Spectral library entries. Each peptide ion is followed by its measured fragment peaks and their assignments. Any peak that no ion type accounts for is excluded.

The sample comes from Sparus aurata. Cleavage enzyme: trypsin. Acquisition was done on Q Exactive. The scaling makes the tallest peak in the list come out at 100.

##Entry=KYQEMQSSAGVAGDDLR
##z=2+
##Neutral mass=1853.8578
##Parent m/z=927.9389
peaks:
175.118;28 [y1]
244.091;33 [internal-AGD]
288.201;100 [y2]
403.228;26 [y3]
549.264;21 [b4]
646.313;25 [y6]
802.401;29 [y8]
873.435;29 [y9]
919.422;23 [precursor-NH3++]
1047.500;60 [y11]
1306.596;40 [y13]
1435.642;27 [y14]
1436.639;30 [y14 M+1]
1563.687;25 [y15]
Chance of being right: 99%

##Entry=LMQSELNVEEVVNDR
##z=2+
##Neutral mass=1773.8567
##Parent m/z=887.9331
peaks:
175.118;91 [y1]
217.136;35 [a2]
503.254;33 [y4]
602.319;31 [y5]
731.365;31 [y6]
756.866;24 [y13-H2O++]
860.407;87 [y7]
959.471;50 [y8]
1073.518;100 [y9]
1186.604;81 [y10]
1315.642;36 [y11]
1402.674;74 [y12]
Chance of being right: 99%

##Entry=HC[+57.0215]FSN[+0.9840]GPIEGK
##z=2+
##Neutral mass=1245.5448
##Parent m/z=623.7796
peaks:
86.097;71 [imm(L/I)]
110.071;100 [imm(H)]
129.102;41 [y1-H2O]
130.086;20 [y1-NH3]
147.113;38 [y1]
186.123;10 [y2-H2O]
187.071;8 [internal-EG]
204.134;30 [y2]
298.097;34 [b2]
315.165;19 [y3-H2O]
333.176;17 [y3]
427.154;10 [b3-H2O]
600.334;28 [y6]
647.222;12 [b5]
704.245;18 [b6]
802.393;11 [y8]
949.460;9 [y9]
1109.490;11 [y10]
Chance of being right: 98%

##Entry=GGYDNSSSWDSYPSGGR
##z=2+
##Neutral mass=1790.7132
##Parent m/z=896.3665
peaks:
136.075;70 [imm(Y)]
175.117;18 [y1]
393.137;23 [b4]
473.243;100 [y5]
490.152;10 [b5-NH3]
636.303;18 [y6]
723.338;70 [y7]
838.360;37 [y8]
1024.438;27 [y9]
1111.468;35 [y10]
1198.495;34 [y11]
1285.528;27 [y12]
Chance of being right: 99%